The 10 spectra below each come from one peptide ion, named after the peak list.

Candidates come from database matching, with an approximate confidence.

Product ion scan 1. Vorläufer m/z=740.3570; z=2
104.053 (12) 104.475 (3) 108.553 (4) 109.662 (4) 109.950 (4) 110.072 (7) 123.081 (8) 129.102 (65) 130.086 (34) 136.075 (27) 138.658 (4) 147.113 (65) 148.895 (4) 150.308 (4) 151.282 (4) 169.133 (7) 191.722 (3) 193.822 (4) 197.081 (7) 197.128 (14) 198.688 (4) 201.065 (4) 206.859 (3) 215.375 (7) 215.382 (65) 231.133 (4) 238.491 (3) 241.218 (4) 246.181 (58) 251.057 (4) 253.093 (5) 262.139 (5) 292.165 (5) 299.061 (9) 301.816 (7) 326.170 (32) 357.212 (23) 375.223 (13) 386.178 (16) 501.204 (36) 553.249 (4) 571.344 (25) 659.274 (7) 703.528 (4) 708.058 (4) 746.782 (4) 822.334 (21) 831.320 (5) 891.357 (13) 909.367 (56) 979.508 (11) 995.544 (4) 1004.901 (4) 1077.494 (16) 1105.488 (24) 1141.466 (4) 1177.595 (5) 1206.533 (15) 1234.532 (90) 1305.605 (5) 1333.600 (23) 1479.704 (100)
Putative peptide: RNDDGTYSPVEVK 99%
Peak labels:
104.053 (12)[none] 104.475 (3)[none] 108.553 (4)[none] 109.662 (4)[none] 109.950 (4)[none] 110.072 (7)[none] 123.081 (8)[none] 129.102 (65)[y1-H2O] 130.086 (34)[y1-NH3] 136.075 (27)[Y immonium] 138.658 (4)[none] 147.113 (65)[y1] 148.895 (4)[none] 150.308 (4)[none] 151.282 (4)[none] 169.133 (7)[internal PV-CO] 191.722 (3)[none] 193.822 (4)[none] 197.081 (7)[none] 197.128 (14)[internal PV] 198.688 (4)[none] 201.065 (4)[none] 206.859 (3)[none] 215.375 (7)[none] 215.382 (65)[none] 231.133 (4)[none] 238.491 (3)[none] 241.218 (4)[none] 246.181 (58)[y2] 251.057 (4)[none] 253.093 (5)[none] 262.139 (5)[none] 292.165 (5)[none] 299.061 (9)[none] 301.816 (7)[none] 326.170 (32)[internal PVE] 357.212 (23)[y3-H2O] 375.223 (13)[y3] 386.178 (16)[b3] 501.204 (36)[b4] 553.249 (4)[b10++] 571.344 (25)[y5] 659.274 (7)[b6] 703.528 (4)[none] 708.058 (4)[none] 746.782 (4)[none] 822.334 (21)[b7] 831.320 (5)[none] 891.357 (13)[b8-H2O] 909.367 (56)[b8] 979.508 (11)[y9] 995.544 (4)[none] 1004.901 (4)[none] 1077.494 (16)[a10] 1105.488 (24)[b10] 1141.466 (4)[none] 1177.595 (5)[none] 1206.533 (15)[a11] 1234.532 (90)[b11] 1305.605 (5)[y12-H2O] 1333.600 (23)[b12] 1479.704 (100)[parent]

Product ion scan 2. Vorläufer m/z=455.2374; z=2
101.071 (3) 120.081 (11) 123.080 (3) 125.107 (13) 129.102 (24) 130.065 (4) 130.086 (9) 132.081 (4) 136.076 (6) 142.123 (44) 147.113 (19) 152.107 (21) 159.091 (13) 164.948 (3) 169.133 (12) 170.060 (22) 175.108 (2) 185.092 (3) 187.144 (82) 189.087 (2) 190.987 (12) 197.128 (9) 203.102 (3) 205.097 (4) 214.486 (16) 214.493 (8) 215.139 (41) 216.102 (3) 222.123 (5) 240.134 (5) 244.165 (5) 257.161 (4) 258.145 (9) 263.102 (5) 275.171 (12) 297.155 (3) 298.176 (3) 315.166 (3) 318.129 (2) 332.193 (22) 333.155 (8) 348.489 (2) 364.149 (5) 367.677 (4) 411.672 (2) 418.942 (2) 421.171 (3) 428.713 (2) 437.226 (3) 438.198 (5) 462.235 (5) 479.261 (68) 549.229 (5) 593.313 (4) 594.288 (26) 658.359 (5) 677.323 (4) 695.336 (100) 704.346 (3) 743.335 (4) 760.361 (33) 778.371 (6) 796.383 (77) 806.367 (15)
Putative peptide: LTTDFGQK 99%
Peak labels:
101.071 (3)[Q immonium] 120.081 (11)[F immonium] 123.080 (3)[none] 125.107 (13)[none] 129.102 (24)[y1-H2O] 130.065 (4)[none] 130.086 (9)[y1-NH3] 132.081 (4)[none] 136.076 (6)[none] 142.123 (44)[none] 147.113 (19)[y1] 152.107 (21)[none] 159.091 (13)[none] 164.948 (3)[none] 169.133 (12)[none] 170.060 (22)[none] 175.108 (2)[internal TT-CO] 185.092 (3)[internal TT-H2O] 187.144 (82)[a2] 189.087 (2)[none] 190.987 (12)[none] 197.128 (9)[b2-H2O] 203.102 (3)[internal TT] 205.097 (4)[internal FG] 214.486 (16)[none] 214.493 (8)[none] 215.139 (41)[b2] 216.102 (3)[none] 222.123 (5)[none] 240.134 (5)[y4++] 244.165 (5)[none] 257.161 (4)[y2-H2O] 258.145 (9)[y2-NH3] 263.102 (5)[internal DF] 275.171 (12)[y2] 297.155 (3)[none] 298.176 (3)[b3-H2O] 315.166 (3)[y3-NH3] 318.129 (2)[internal TTD] 332.193 (22)[y3] 333.155 (8)[internal FGQ] 348.489 (2)[none] 364.149 (5)[internal TDF] 367.677 (4)[none] 411.672 (2)[none] 418.942 (2)[none] 421.171 (3)[internal TDFG] 428.713 (2)[none] 437.226 (3)[none] 438.198 (5)[none] 462.235 (5)[y4-NH3] 479.261 (68)[y4] 549.229 (5)[none] 593.313 (4)[none] 594.288 (26)[y5] 658.359 (5)[none] 677.323 (4)[y6-H2O] 695.336 (100)[y6] 704.346 (3)[none] 743.335 (4)[none] 760.361 (33)[none] 778.371 (6)[y7-H2O] 796.383 (77)[y7] 806.367 (15)[none]

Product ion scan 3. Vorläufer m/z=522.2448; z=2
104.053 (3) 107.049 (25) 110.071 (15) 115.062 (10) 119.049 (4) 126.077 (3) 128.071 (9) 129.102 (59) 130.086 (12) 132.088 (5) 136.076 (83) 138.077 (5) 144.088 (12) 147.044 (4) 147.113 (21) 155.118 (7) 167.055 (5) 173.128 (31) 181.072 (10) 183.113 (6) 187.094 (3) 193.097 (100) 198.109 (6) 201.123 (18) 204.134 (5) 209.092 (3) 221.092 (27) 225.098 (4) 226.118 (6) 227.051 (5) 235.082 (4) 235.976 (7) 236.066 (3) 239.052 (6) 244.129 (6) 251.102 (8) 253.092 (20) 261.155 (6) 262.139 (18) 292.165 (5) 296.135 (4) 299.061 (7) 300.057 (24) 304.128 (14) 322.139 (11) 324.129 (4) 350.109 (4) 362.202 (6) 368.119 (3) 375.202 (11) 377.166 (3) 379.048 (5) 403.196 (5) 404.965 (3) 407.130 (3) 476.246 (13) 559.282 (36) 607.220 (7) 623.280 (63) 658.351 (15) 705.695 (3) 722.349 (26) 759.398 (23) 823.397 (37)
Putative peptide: GYTVM(ox)NTGGK 99%
Peak labels:
104.053 (3)[M immonium] 107.049 (25)[none] 110.071 (15)[none] 115.062 (10)[none] 119.049 (4)[none] 126.077 (3)[none] 128.071 (9)[none] 129.102 (59)[y1-H2O] 130.086 (12)[y1-NH3] 132.088 (5)[none] 136.076 (83)[Y immonium] 138.077 (5)[none] 144.088 (12)[none] 147.044 (4)[none] 147.113 (21)[y1] 155.118 (7)[none] 167.055 (5)[none] 173.128 (31)[internal TV-CO] 181.072 (10)[none] 183.113 (6)[internal TV-H2O] 187.094 (3)[none] 193.097 (100)[a2] 198.109 (6)[none] 201.123 (18)[internal TV] 204.134 (5)[y2] 209.092 (3)[none] 221.092 (27)[b2] 225.098 (4)[none] 226.118 (6)[none] 227.051 (5)[none] 235.082 (4)[none] 235.976 (7)[none] 236.066 (3)[none] 239.052 (6)[none] 244.129 (6)[y3-NH3] 251.102 (8)[none] 253.092 (20)[none] 261.155 (6)[y3] 262.139 (18)[none] 292.165 (5)[none] 296.135 (4)[none] 299.061 (7)[none] 300.057 (24)[none] 304.128 (14)[b3-H2O] 322.139 (11)[b3] 324.129 (4)[none] 350.109 (4)[none] 362.202 (6)[y4] 368.119 (3)[none] 375.202 (11)[none] 377.166 (3)[none] 379.048 (5)[none] 403.196 (5)[b4-H2O] 404.965 (3)[none] 407.130 (3)[none] 476.246 (13)[y5] 559.282 (36)[y6-CH4SO] 607.220 (7)[none] 623.280 (63)[y6] 658.351 (15)[y7-CH4SO] 705.695 (3)[none] 722.349 (26)[y7] 759.398 (23)[y8-CH4SO] 823.397 (37)[y8]

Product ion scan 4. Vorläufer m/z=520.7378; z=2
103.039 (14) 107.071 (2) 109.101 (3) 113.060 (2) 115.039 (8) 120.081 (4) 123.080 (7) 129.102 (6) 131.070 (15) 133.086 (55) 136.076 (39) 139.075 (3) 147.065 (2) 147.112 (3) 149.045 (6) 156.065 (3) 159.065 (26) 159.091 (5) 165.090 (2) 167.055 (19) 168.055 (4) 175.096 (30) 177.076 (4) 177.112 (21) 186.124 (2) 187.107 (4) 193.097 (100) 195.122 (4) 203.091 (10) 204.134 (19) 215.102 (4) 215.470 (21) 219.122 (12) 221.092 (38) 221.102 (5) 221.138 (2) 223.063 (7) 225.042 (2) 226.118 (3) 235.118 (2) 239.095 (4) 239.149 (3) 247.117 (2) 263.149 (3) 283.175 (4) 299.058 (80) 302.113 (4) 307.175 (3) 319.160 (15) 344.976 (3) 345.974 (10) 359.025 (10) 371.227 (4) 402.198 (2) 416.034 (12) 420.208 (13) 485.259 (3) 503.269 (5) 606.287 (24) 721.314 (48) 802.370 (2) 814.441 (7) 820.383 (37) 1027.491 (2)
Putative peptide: GYVDWTDGK 99%
Peak labels:
103.039 (14)[none] 107.071 (2)[none] 109.101 (3)[none] 113.060 (2)[none] 115.039 (8)[none] 120.081 (4)[none] 123.080 (7)[none] 129.102 (6)[y1-H2O] 131.070 (15)[none] 133.086 (55)[none] 136.076 (39)[Y immonium] 139.075 (3)[none] 147.065 (2)[none] 147.112 (3)[y1] 149.045 (6)[none] 156.065 (3)[none] 159.065 (26)[none] 159.091 (5)[W immonium] 165.090 (2)[none] 167.055 (19)[none] 168.055 (4)[none] 175.096 (30)[none] 177.076 (4)[none] 177.112 (21)[none] 186.124 (2)[y2-H2O] 187.107 (4)[y2-NH3] 193.097 (100)[a2] 195.122 (4)[none] 203.091 (10)[none] 204.134 (19)[y2] 215.102 (4)[internal VD] 215.470 (21)[none] 219.122 (12)[none] 221.092 (38)[b2] 221.102 (5)[none] 221.138 (2)[none] 223.063 (7)[none] 225.042 (2)[none] 226.118 (3)[none] 235.118 (2)[none] 239.095 (4)[none] 239.149 (3)[none] 247.117 (2)[none] 263.149 (3)[none] 283.175 (4)[none] 299.058 (80)[none] 302.113 (4)[internal DW] 307.175 (3)[none] 319.160 (15)[y3] 344.976 (3)[none] 345.974 (10)[none] 359.025 (10)[none] 371.227 (4)[none] 402.198 (2)[y4-H2O] 416.034 (12)[none] 420.208 (13)[y4] 485.259 (3)[none] 503.269 (5)[none] 606.287 (24)[y5] 721.314 (48)[y6] 802.370 (2)[y7-H2O] 814.441 (7)[none] 820.383 (37)[y7] 1027.491 (2)[none]

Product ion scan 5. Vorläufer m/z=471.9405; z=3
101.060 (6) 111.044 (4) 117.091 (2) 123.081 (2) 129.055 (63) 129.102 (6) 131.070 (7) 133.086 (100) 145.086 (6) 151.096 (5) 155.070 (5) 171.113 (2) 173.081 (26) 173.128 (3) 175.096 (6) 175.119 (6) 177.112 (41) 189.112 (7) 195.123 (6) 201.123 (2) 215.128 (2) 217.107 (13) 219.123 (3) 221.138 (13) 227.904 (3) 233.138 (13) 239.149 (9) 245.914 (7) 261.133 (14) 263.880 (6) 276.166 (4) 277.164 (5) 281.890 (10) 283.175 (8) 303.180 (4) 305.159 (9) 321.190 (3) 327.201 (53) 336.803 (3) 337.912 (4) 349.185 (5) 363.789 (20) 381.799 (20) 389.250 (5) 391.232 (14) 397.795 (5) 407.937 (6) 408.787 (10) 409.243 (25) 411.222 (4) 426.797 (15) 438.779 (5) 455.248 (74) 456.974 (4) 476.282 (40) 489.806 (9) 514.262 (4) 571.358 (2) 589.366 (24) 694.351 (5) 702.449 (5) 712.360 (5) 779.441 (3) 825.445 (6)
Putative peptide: AKENAPTLLSLTR 90%
Peak labels:
101.060 (6)[none] 111.044 (4)[none] 117.091 (2)[none] 123.081 (2)[none] 129.055 (63)[none] 129.102 (6)[none] 131.070 (7)[none] 133.086 (100)[none] 145.086 (6)[none] 151.096 (5)[none] 155.070 (5)[none] 171.113 (2)[none] 173.081 (26)[none] 173.128 (3)[none] 175.096 (6)[none] 175.119 (6)[y1] 177.112 (41)[none] 189.112 (7)[none] 195.123 (6)[none] 201.123 (2)[none] 215.128 (2)[none] 217.107 (13)[none] 219.123 (3)[none] 221.138 (13)[none] 227.904 (3)[none] 233.138 (13)[none] 239.149 (9)[none] 245.914 (7)[none] 261.133 (14)[none] 263.880 (6)[none] 276.166 (4)[y2] 277.164 (5)[none] 281.890 (10)[none] 283.175 (8)[none] 303.180 (4)[none] 305.159 (9)[none] 321.190 (3)[none] 327.201 (53)[none] 336.803 (3)[none] 337.912 (4)[none] 349.185 (5)[none] 363.789 (20)[none] 381.799 (20)[none] 389.250 (5)[y3] 391.232 (14)[none] 397.795 (5)[none] 407.937 (6)[none] 408.787 (10)[none] 409.243 (25)[none] 411.222 (4)[none] 426.797 (15)[none] 438.779 (5)[none] 455.248 (74)[none] 456.974 (4)[none] 476.282 (40)[y4] 489.806 (9)[none] 514.262 (4)[b5] 571.358 (2)[y5-H2O] 589.366 (24)[y5] 694.351 (5)[b7-H2O] 702.449 (5)[y6] 712.360 (5)[b7] 779.441 (3)[none] 825.445 (6)[b8]

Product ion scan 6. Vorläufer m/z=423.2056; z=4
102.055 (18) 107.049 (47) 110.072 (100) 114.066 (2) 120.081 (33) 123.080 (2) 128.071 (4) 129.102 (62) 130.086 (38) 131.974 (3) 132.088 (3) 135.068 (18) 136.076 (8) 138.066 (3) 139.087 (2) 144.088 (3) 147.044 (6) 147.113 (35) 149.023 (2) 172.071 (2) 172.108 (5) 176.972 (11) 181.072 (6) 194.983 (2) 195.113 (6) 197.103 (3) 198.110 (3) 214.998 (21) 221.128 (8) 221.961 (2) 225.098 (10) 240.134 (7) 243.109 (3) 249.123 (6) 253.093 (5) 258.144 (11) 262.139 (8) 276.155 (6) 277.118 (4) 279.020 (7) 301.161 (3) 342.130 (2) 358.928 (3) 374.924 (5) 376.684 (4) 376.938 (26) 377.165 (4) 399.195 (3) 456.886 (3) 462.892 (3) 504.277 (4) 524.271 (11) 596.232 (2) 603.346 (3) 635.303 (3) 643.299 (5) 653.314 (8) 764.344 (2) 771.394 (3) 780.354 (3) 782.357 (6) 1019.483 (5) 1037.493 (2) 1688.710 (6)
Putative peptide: HSGRPGGMKEETFEK 99%
Peak labels:
102.055 (18)[E immonium] 107.049 (47)[none] 110.072 (100)[H immonium] 114.066 (2)[none] 120.081 (33)[F immonium] 123.080 (2)[none] 128.071 (4)[none] 129.102 (62)[y1-H2O] 130.086 (38)[y1-NH3] 131.974 (3)[none] 132.088 (3)[none] 135.068 (18)[none] 136.076 (8)[none] 138.066 (3)[none] 139.087 (2)[none] 144.088 (3)[none] 147.044 (6)[none] 147.113 (35)[y1] 149.023 (2)[none] 172.071 (2)[none] 172.108 (5)[none] 176.972 (11)[none] 181.072 (6)[none] 194.983 (2)[none] 195.113 (6)[none] 197.103 (3)[a2] 198.110 (3)[none] 214.998 (21)[none] 221.128 (8)[internal TF-CO] 221.961 (2)[none] 225.098 (10)[b2] 240.134 (7)[none] 243.109 (3)[none] 249.123 (6)[internal TF] 253.093 (5)[none] 258.144 (11)[y2-H2O] 262.139 (8)[none] 276.155 (6)[y2] 277.118 (4)[internal FE] 279.020 (7)[none] 301.161 (3)[internal SGR] 342.130 (2)[none] 358.928 (3)[none] 374.924 (5)[none] 376.684 (4)[none] 376.938 (26)[none] 377.165 (4)[none] 399.195 (3)[none] 456.886 (3)[none] 462.892 (3)[none] 504.277 (4)[none] 524.271 (11)[y4] 596.232 (2)[none] 603.346 (3)[none] 635.303 (3)[y5-H2O] 643.299 (5)[none] 653.314 (8)[y5] 764.344 (2)[y6-H2O] 771.394 (3)[none] 780.354 (3)[b8] 782.357 (6)[y6] 1019.483 (5)[b10-H2O] 1037.493 (2)[b10] 1688.710 (6)[none]

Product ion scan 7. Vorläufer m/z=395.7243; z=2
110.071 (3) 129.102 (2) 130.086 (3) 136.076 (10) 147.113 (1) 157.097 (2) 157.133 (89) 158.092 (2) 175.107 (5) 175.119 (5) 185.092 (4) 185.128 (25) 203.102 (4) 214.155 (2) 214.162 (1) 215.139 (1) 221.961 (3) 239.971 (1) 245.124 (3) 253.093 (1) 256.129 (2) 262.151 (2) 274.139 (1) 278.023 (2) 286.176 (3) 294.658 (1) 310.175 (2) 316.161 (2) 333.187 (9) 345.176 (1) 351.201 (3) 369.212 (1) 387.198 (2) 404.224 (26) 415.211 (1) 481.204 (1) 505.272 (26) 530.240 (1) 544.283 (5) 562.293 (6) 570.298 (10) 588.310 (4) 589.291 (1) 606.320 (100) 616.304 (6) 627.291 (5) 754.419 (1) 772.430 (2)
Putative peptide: AITTAASR 99%
Peak labels:
110.071 (3)[none] 129.102 (2)[none] 130.086 (3)[none] 136.076 (10)[none] 147.113 (1)[none] 157.097 (2)[none] 157.133 (89)[a2] 158.092 (2)[y1-NH3] 175.107 (5)[internal TT-CO] 175.119 (5)[y1] 185.092 (4)[internal TT-H2O] 185.128 (25)[b2] 203.102 (4)[internal TT] 214.155 (2)[none] 214.162 (1)[none] 215.139 (1)[internal IT] 221.961 (3)[none] 239.971 (1)[none] 245.124 (3)[y2-NH3] 253.093 (1)[none] 256.129 (2)[internal TTA-H2O] 262.151 (2)[y2] 274.139 (1)[internal TTA] 278.023 (2)[none] 286.176 (3)[b3] 294.658 (1)[y6-H2O++] 310.175 (2)[none] 316.161 (2)[y3-NH3] 333.187 (9)[y3] 345.176 (1)[internal TTAA] 351.201 (3)[y7-H2O++] 369.212 (1)[b4-H2O] 387.198 (2)[y4-NH3] 404.224 (26)[y4] 415.211 (1)[none] 481.204 (1)[none] 505.272 (26)[y5] 530.240 (1)[none] 544.283 (5)[none] 562.293 (6)[none] 570.298 (10)[none] 588.310 (4)[y6-H2O] 589.291 (1)[y6-NH3] 606.320 (100)[y6] 616.304 (6)[none] 627.291 (5)[none] 754.419 (1)[none] 772.430 (2)[none]

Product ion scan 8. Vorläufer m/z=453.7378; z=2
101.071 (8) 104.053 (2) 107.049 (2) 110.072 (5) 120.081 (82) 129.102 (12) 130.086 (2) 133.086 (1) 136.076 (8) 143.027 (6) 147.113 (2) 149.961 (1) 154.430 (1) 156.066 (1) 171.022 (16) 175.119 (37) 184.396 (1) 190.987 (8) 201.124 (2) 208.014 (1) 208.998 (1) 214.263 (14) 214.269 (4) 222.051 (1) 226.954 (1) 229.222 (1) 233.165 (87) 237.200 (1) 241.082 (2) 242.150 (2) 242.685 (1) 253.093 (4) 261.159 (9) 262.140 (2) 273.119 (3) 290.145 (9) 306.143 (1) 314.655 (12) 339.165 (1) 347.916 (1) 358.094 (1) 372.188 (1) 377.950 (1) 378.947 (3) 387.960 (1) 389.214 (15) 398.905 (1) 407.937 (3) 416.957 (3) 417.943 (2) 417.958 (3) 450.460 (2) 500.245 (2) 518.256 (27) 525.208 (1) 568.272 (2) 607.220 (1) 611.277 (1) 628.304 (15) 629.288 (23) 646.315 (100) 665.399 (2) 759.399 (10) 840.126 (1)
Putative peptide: FIQEVDR 99%
Peak labels:
101.071 (8)[Q immonium] 104.053 (2)[none] 107.049 (2)[none] 110.072 (5)[none] 120.081 (82)[F immonium] 129.102 (12)[none] 130.086 (2)[none] 133.086 (1)[none] 136.076 (8)[none] 143.027 (6)[none] 147.113 (2)[none] 149.961 (1)[none] 154.430 (1)[none] 156.066 (1)[none] 171.022 (16)[none] 175.119 (37)[y1] 184.396 (1)[none] 190.987 (8)[none] 201.124 (2)[none] 208.014 (1)[none] 208.998 (1)[none] 214.263 (14)[none] 214.269 (4)[none] 222.051 (1)[none] 226.954 (1)[none] 229.222 (1)[none] 233.165 (87)[a2] 237.200 (1)[none] 241.082 (2)[none] 242.150 (2)[internal IQ] 242.685 (1)[none] 253.093 (4)[none] 261.159 (9)[b2] 262.140 (2)[none] 273.119 (3)[y2-NH3] 290.145 (9)[y2] 306.143 (1)[none] 314.655 (12)[y5-H2O++] 339.165 (1)[none] 347.916 (1)[none] 358.094 (1)[none] 372.188 (1)[b3-NH3] 377.950 (1)[none] 378.947 (3)[none] 387.960 (1)[none] 389.214 (15)[b3] 398.905 (1)[none] 407.937 (3)[none] 416.957 (3)[none] 417.943 (2)[none] 417.958 (3)[none] 450.460 (2)[none] 500.245 (2)[b4-H2O] 518.256 (27)[b4] 525.208 (1)[none] 568.272 (2)[none] 607.220 (1)[none] 611.277 (1)[none] 628.304 (15)[y5-H2O] 629.288 (23)[y5-NH3] 646.315 (100)[y5] 665.399 (2)[none] 759.399 (10)[y6] 840.126 (1)[none]

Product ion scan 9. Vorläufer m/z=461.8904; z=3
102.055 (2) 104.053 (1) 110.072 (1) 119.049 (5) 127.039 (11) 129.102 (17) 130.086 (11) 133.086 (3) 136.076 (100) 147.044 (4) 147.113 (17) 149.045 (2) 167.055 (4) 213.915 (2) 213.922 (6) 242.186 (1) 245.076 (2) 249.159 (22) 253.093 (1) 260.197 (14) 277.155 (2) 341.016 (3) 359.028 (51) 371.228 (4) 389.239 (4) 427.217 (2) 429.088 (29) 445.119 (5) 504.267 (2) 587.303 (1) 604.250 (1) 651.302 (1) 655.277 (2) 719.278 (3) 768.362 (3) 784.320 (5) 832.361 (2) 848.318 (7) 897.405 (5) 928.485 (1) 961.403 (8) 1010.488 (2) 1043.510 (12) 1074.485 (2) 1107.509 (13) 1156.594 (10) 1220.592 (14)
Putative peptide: YLDRNAM(ox)DELK 99%
Peak labels:
102.055 (2)[E immonium] 104.053 (1)[M immonium] 110.072 (1)[none] 119.049 (5)[none] 127.039 (11)[none] 129.102 (17)[y1-H2O] 130.086 (11)[y1-NH3] 133.086 (3)[none] 136.076 (100)[Y immonium] 147.044 (4)[none] 147.113 (17)[y1] 149.045 (2)[none] 167.055 (4)[none] 213.915 (2)[none] 213.922 (6)[none] 242.186 (1)[y2-H2O] 245.076 (2)[internal DE] 249.159 (22)[a2] 253.093 (1)[none] 260.197 (14)[y2] 277.155 (2)[b2] 341.016 (3)[none] 359.028 (51)[none] 371.228 (4)[y3-H2O] 389.239 (4)[y3] 427.217 (2)[none] 429.088 (29)[none] 445.119 (5)[none] 504.267 (2)[y4] 587.303 (1)[y5-CH4SO] 604.250 (1)[none] 651.302 (1)[y5] 655.277 (2)[none] 719.278 (3)[none] 768.362 (3)[none] 784.320 (5)[none] 832.361 (2)[none] 848.318 (7)[none] 897.405 (5)[none] 928.485 (1)[y8-CH4SO] 961.403 (8)[none] 1010.488 (2)[none] 1043.510 (12)[y9-CH4SO] 1074.485 (2)[none] 1107.509 (13)[y9] 1156.594 (10)[y10-CH4SO] 1220.592 (14)[y10]

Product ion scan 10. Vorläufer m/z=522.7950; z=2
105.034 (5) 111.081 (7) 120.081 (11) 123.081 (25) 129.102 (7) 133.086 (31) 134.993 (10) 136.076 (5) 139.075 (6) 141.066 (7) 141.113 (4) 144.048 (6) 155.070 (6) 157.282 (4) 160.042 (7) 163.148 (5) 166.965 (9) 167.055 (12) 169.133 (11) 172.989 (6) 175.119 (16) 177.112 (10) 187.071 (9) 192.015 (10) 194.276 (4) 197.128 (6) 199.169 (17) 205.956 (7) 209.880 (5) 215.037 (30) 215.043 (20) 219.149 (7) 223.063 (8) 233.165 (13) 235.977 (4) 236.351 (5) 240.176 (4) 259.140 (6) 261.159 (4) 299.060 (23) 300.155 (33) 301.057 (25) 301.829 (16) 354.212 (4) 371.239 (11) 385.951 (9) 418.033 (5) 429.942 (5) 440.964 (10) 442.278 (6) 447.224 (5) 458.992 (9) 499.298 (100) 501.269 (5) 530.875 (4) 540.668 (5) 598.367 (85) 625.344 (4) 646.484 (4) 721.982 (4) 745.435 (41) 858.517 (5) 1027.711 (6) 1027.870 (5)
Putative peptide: ADLFVGAPVR 99%
Peak labels:
105.034 (5)[none] 111.081 (7)[none] 120.081 (11)[F immonium] 123.081 (25)[none] 129.102 (7)[none] 133.086 (31)[none] 134.993 (10)[none] 136.076 (5)[none] 139.075 (6)[none] 141.066 (7)[none] 141.113 (4)[none] 144.048 (6)[none] 155.070 (6)[none] 157.282 (4)[none] 160.042 (7)[none] 163.148 (5)[none] 166.965 (9)[none] 167.055 (12)[none] 169.133 (11)[internal PV-CO] 172.989 (6)[none] 175.119 (16)[y1] 177.112 (10)[none] 187.071 (9)[b2] 192.015 (10)[none] 194.276 (4)[none] 197.128 (6)[internal PV] 199.169 (17)[none] 205.956 (7)[none] 209.880 (5)[none] 215.037 (30)[none] 215.043 (20)[none] 219.149 (7)[none] 223.063 (8)[none] 233.165 (13)[internal LF-CO] 235.977 (4)[none] 236.351 (5)[none] 240.176 (4)[none] 259.140 (6)[none] 261.159 (4)[internal LF] 299.060 (23)[none] 300.155 (33)[b3] 301.057 (25)[none] 301.829 (16)[none] 354.212 (4)[y3-NH3] 371.239 (11)[y3] 385.951 (9)[none] 418.033 (5)[none] 429.942 (5)[none] 440.964 (10)[none] 442.278 (6)[y4] 447.224 (5)[b4] 458.992 (9)[none] 499.298 (100)[y5] 501.269 (5)[none] 530.875 (4)[none] 540.668 (5)[none] 598.367 (85)[y6] 625.344 (4)[none] 646.484 (4)[none] 721.982 (4)[none] 745.435 (41)[y7] 858.517 (5)[y8] 1027.711 (6)[none] 1027.870 (5)[none]

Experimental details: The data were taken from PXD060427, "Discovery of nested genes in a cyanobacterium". Sample organism: Synechocystis sp. PCC 6803. High-density culture, rhamnose induction 24 h, bead lysis, DDM solubilisation, anti-FLAG M2 co-IP, FLAG peptide elution; Lys-C/trypsin digestion, StageTip cleanup; EASY-nLC 1200 C18 36 min gradient, Q Exactive HF DDA top7 HCD. The protein sample was treated with trypsin for digestion. The data come from Q Exactive HF. The peak lists were processed by MaxQuant, which moves fragments of known charge to their 1+ m/z.